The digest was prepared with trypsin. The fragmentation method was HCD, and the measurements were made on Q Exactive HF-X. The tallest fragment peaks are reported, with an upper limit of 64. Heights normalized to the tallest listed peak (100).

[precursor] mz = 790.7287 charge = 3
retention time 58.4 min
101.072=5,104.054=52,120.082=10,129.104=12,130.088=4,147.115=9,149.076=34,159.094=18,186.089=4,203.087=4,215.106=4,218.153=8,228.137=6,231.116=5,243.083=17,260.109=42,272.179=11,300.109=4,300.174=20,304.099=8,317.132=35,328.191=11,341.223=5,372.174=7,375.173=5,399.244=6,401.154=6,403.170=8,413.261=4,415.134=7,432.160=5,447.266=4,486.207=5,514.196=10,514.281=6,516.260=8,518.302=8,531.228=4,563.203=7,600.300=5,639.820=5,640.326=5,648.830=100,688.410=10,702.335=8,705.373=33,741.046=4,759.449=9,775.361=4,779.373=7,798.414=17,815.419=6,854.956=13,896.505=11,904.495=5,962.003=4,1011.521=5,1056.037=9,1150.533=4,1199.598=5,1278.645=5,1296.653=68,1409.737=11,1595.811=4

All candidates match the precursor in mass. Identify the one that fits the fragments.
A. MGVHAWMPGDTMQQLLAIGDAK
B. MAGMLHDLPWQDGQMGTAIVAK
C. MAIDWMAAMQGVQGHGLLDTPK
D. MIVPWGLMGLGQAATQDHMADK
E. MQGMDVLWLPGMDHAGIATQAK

Best fit: E

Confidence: 99%
Annotation:
* 147.115 = y1
* 218.153 = y2
* 447.266 = y4
* 518.302 = y5
* 688.410 = y7
* 759.449 = y8
* 896.505 = y9
* 1199.598 = y12
* 600.300 = y12^2
* 1296.653 = y13
* 648.830 = y13^2
* 1409.737 = y14
* 705.373 = y14^2
* 1595.811 = y15
* 798.414 = y15^2
* 854.956 = y16^2
* 904.495 = y17^2
* 962.003 = y18^2
* 1056.037 = y20^2
* 260.109 = b2
* 317.132 = b3
* 563.203 = b5
* 775.361 = b7
* 129.104 = y1-H2O
* 130.088 = y1-NH3
* 1278.645 = y13-H2O
* 639.820 = y13-H2O^2
* 243.083 = b2-NH3
* 186.089 = QG internal
* 215.106 = DV internal
* 272.179 = LW-CO internal
* 300.174 = LW internal
* 304.099 = GMD internal
* 328.191 = DVL internal
* 399.244 = VLW internal
* 401.154 = PGMD internal
* 403.170 = GMDV internal
* 413.261 = LWL internal
* 432.160 = QGMD internal
* 101.072 = immonium Q
* 104.054 = immonium M
* 159.094 = immonium W
* 640.326 = y13-H2O^2+i